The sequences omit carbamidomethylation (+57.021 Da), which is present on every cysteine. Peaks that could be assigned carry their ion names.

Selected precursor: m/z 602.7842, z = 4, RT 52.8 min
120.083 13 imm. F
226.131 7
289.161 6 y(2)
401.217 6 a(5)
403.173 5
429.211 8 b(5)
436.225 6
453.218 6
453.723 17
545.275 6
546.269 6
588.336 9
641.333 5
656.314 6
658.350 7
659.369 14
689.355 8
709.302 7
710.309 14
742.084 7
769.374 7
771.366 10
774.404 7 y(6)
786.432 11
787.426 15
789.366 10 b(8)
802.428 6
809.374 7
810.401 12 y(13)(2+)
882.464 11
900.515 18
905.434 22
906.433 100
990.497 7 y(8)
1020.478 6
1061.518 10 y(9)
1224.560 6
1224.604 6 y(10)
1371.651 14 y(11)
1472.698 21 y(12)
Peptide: AGSNVMQTFTFYASEDKLENR - 90%
Calculated mass: 2407.1114 Da
Precursor mass error: -1.5 ppm
Cleavages seen: 9 of 20
Measured neutral mass: 2407.108 Da

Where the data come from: Digestion was done with trypsin.